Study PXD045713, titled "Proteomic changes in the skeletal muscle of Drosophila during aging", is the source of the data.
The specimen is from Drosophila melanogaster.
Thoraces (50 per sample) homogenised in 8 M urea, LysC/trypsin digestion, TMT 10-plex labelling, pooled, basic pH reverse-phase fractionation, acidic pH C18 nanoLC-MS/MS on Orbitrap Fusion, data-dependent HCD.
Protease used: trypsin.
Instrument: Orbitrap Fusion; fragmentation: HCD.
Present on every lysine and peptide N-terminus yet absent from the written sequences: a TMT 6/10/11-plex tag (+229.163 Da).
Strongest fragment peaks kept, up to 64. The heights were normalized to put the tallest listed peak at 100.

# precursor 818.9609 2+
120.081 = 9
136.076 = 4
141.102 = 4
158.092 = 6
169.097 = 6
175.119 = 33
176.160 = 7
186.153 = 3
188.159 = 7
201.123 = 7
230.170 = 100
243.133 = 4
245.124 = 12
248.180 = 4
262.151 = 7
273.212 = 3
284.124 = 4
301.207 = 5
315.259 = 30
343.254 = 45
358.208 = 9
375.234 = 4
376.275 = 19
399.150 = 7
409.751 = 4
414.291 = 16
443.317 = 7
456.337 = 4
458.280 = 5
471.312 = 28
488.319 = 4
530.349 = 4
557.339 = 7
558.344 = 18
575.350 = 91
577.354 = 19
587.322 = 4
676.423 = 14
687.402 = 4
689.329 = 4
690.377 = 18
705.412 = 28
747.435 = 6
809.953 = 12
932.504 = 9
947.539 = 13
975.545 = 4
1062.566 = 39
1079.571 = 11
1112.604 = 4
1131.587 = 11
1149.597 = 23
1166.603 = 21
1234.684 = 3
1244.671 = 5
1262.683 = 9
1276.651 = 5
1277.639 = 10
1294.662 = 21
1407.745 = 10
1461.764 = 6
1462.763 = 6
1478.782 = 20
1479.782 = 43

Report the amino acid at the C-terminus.
Arginine, symbol R.

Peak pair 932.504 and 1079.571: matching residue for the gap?
A residue mass of 147.068, that of phenylalanine (F), matches the observed gap of 147.067.

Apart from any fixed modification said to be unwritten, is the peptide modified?
None to report.

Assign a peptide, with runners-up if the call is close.
LQSFLEDSLLSR, 0.99

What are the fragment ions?
175.119 is y1 | 262.151 is y2 | 375.234 is y3 | 488.319 is y4 | 575.350 is y5 | 690.377 is y6 | 932.504 is y8 | 1079.571 is y9 | 1166.603 is y10 | 1294.662 is y11 | 343.254 is b1 | 471.312 is b2 | 558.344 is b3 | 705.412 is b4 | 947.539 is b6 | 1062.566 is b7 | 1149.597 is b8 | 1262.683 is b9 | 158.092 is y1-NH3 | 245.124 is y2-NH3 | 358.208 is y3-NH3 | 557.339 is y5-H2O | 1276.651 is y11-H2O | 1277.639 is y11-NH3 | 687.402 is b4-H2O | 1131.587 is b8-H2O | 1244.671 is b9-H2O | 315.259 is a1 | 443.317 is a2 | 530.349 is a3 | 1234.684 is a9 | 809.953 is p-H2O(2+) | 201.123 is int(SL) | 243.133 is int(LE) | 120.081 is F immonium | 230.170 is tag ion

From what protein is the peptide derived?
RE10196p (CG10747, Q8SXL1), residues 210 to 221; number of other genes with the same peptide: 1.

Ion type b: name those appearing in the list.
b1, b2, b3, b4, b6, b7, b8 and b9.